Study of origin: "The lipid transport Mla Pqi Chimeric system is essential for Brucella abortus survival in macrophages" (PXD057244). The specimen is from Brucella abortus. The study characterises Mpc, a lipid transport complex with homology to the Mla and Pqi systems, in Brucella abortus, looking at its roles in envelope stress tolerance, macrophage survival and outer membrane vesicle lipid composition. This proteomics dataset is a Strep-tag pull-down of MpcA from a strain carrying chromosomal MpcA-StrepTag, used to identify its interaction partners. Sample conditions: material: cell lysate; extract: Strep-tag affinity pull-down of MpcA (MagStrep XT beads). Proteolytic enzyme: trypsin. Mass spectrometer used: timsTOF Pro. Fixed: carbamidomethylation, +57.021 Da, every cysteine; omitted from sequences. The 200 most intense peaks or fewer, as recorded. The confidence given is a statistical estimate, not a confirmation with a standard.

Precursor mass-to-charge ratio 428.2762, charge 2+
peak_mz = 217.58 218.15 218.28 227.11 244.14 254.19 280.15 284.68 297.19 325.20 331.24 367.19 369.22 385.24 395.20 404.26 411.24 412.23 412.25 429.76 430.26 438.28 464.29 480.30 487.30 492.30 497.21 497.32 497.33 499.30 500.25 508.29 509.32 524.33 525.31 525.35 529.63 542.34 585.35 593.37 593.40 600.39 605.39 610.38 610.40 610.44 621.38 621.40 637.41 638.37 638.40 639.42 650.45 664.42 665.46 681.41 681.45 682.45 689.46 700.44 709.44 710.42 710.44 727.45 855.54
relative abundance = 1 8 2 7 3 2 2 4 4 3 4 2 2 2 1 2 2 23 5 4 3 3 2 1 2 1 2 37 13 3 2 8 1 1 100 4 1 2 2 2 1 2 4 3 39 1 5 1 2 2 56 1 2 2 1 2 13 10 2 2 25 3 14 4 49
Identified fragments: 218.15 y2 +AK, 331.24 y3 +L, 244.14 b2 +RS, 412.23 b4 +PA, 525.31 b5 +L, 638.40 b6 +L, 709.44 b7 +A, 227.11 b2-NH3, 395.20 b4-NH3, 508.29 b5-NH3, 621.38 b6-NH3, 497.32 a5, 610.40 a6, 681.45 a7, 855.54 prec, 682.45 a7+i, 710.44 b7+i
Best hit: RSPALLAK, probability 0.99
Modified residues: none
Calculated mass: 854.5338 Da
Error: +4.7 ppm
Matched intensity: 78%
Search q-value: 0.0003
Protein: Peptidyl-prolyl cis-trans isomerase, hypothetical (BruAb1_0703, Q57E56)
Protein's organism: Brucella abortus